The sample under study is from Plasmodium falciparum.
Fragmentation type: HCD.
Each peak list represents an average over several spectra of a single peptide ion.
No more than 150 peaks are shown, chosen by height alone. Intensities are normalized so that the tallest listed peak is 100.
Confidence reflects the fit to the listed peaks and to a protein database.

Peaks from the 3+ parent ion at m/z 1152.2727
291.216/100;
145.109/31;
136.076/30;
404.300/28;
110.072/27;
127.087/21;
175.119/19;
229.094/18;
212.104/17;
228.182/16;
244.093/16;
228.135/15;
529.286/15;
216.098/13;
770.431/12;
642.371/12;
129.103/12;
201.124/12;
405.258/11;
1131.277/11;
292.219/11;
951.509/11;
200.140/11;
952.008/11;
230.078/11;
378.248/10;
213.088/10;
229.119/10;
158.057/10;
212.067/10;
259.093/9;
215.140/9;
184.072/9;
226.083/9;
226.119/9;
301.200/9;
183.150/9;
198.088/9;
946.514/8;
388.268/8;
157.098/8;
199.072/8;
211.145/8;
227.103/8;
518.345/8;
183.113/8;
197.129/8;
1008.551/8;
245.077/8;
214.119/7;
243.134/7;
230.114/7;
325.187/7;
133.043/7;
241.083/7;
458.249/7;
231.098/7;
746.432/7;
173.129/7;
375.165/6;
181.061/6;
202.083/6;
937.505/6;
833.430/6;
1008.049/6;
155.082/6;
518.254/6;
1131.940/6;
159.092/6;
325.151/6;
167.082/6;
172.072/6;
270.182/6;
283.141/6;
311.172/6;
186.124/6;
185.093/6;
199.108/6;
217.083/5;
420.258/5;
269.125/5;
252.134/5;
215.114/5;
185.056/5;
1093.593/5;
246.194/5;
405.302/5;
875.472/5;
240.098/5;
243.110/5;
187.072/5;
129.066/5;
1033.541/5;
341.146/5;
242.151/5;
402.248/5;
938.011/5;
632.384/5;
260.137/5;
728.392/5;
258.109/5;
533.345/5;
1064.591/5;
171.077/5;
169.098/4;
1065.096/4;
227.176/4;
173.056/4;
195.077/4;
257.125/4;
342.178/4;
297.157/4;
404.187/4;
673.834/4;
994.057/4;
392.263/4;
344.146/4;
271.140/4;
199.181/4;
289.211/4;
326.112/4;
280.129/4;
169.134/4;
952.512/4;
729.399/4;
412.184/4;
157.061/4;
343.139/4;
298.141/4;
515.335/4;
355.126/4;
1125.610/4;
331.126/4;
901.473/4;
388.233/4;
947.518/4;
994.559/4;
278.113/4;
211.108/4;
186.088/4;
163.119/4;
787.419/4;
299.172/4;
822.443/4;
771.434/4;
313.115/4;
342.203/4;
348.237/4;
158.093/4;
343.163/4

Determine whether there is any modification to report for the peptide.
Modified: yes (an iTRAQ 4-plex tag on the N-terminus, an iTRAQ 4-plex tag on K3, carbamidomethylation on C8, oxidation on M18 and an iTRAQ 4-plex tag on K26).

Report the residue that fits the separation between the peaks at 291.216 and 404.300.
For a gap of 113.084, the match is leucine or isoleucine (L/I), with residue mass 113.084.

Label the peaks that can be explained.
133.043	imm C(cam)
145.109	whole tag
260.137	b1
291.216	y1
292.219	y1 13C
342.178	internal-NNL
343.139	internal-NNN
375.165	b2
404.300	y2
405.302	y2 13C
518.345	y3
632.384	y4
673.834	b9-NH3 2+
746.432	y5
787.419	b11 2+
833.430	b5
875.472	y6
946.514	b6
947.518	b6 13C
951.509	b14 2+
952.008	b14 2+ 13C
952.512	b14 2+ 13C2
1008.049	b15 2+
1008.551	b15 2+ 13C
1064.591	b16 2+
1065.096	b16 2+ 13C
1093.593	y8

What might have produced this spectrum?
[+144.1021]-DDK[+144.1021]GEITC[+57.0215]RPIISQILSM[+15.9949]FAENNNLK[+144.1021] (very high, 99%)

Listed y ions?
y1, y2, y3, y4, y5, y6 and y8.

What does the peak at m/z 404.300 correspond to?
The annotation at m/z 404.300 is y2, which stands for the last 2 residues (LK), charge 1+.

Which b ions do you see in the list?
b1, b2, b5, b6, b11, b14, b15 and b16.